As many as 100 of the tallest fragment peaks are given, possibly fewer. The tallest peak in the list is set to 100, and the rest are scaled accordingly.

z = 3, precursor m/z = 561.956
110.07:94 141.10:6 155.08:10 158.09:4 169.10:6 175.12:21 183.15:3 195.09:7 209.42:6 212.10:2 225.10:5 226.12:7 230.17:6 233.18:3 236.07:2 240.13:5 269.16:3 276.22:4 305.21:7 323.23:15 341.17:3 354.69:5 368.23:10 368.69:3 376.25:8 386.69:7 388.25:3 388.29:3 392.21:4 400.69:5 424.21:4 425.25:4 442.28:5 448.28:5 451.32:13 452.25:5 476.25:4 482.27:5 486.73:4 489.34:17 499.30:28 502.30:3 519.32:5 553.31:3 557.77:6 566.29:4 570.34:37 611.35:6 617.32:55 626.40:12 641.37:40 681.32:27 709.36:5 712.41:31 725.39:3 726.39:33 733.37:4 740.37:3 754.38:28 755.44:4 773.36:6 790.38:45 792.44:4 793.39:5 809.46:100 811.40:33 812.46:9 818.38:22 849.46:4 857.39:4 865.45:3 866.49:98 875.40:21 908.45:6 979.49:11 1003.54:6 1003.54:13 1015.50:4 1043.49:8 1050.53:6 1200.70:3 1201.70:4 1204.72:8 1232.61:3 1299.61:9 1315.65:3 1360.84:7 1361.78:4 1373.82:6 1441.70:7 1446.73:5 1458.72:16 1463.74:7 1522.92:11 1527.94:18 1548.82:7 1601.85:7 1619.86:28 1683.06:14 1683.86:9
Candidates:
1. (tmtpro)-M(ox)NDHGPAAAGGPLR (prob. 99%)
Modified residues: a TMTpro tag on the N-terminus and oxidation on M1; Molecular formula: C64[13C]7H115N21[15N]2O22S; Monoisotopic mass: 1682.8483 Da; Explained intensity: 69%; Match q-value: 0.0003; Protein match: Ras-related protein SEC4 (RAB8B, A0A9F5ISI3); Protein positions: 141-154; Species: Python bivittatus; Observed mass: 1682.846 Da
Peak labels:
- 110.07: imm(H)
- 141.10: int. PA-CO
- 155.08: int. GP
- 158.09: y1-NH3
- 169.10: int. PA
- 175.12: y1
- 195.09: int. HG
- 212.10: int. GGP
- 226.12: int. GPA
- 240.13: int. PAA
- 305.21: intact tag
- 368.23: y3-NH3
- 400.69: b4-H2O^2+
- 425.25: y4-NH3
- 442.28: y4
- 452.25: b1
- 482.27: y5-NH3
- 486.73: b6^2+
- 499.30: y5
- 502.30: b2-CH4SO
- 553.31: y6-NH3
- 557.77: b8^2+
- 566.29: b2
- 570.34: y6
- 617.32: b3-CH4SO
- 641.37: y7
- 681.32: b3
- 712.41: y8
- 754.38: b4-CH4SO
- 790.38: a4
- 792.44: y9-NH3
- 809.46: y9
- 811.40: b5-CH4SO
- 818.38: b4
- 849.46: y10-NH3
- 857.39: b5-H2O
- 866.49: y10
- 875.40: b5
- 908.45: b6-CH4SO
- 979.49: b7-CH4SO
- 1003.54: y11
- 1015.50: a7
- 1043.49: b7
- 1050.53: b8-CH4SO
- 1232.61: y13
- 1299.61: b11
- 1683.86: prec

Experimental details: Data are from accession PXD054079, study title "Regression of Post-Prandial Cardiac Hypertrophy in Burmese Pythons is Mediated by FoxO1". Organism of origin: Python bivittatus. Experimental condition: material: heart ventricle tissue; mixed: pooled feeding timepoints (TMT multiplex). Digest: trypsin. Spectrometer: Q Exactive HF-X. Charge deconvolution was applied to those fragments whose charge was readable.